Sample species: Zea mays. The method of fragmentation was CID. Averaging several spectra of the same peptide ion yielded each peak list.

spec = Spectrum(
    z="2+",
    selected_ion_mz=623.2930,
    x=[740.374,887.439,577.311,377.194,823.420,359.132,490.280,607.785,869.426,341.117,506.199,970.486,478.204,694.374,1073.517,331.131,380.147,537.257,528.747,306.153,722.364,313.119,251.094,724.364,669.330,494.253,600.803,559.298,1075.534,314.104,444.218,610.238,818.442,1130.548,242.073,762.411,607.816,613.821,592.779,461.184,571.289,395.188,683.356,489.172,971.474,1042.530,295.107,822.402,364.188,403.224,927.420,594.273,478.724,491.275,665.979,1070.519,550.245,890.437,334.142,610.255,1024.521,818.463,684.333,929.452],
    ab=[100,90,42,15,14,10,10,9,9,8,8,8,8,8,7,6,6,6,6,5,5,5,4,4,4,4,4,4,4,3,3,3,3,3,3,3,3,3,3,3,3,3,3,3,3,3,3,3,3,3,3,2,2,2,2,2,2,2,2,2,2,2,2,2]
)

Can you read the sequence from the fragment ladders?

The neutral mass calculated from the precursor m/z 623.2930 and charge 2+ is 1244.571 Da.

y ladder from the C-terminus, baseline water + proton = 19.018:
y 377.194: +358.176 = residues not identified by this step
y 490.280: +113.086 = L/I
y 577.311: +87.031 = S
y 740.374: +163.063 = Y
y 887.439: +147.065 = F
y 1073.517: +186.078 = W
y 1130.548: +57.031 = G
MH+ minus the last y ion: 115.03 = a gap consistent with D

b fragments, read from the N-terminus, starting with one proton (1.007):
b 359.132: +358.125 = residues not identified by this step
b 506.199: +147.067 = F

The steps fix <115.03>GWFYSL<358.176>, where a mass stands for residues that they leave open. Each L may be isoleucine.

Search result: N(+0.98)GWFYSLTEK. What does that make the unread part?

The gap of 115.03 is N(+0.98), calculated 115.027.
The gap of 358.176 is TEK, calculated 358.185.
Its calculated mass is 1244.571 Da, and the precursor gives 1244.571.

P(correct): 0.99
Fragment annotation:
740.374: y6
887.439: y7
577.311: y5
377.194: y3
359.132: b3
490.280: y4
869.426: y7-H2O
341.117: b3-H2O
506.199: b4
478.204: a4
1073.517: y8
331.131: a3
537.257: y8++
528.747: y8-NH3++
722.364: y6-H2O
559.298: y5-H2O
444.218: y7++
1130.548: y9
489.172: b4-NH3
491.275: y4 isotope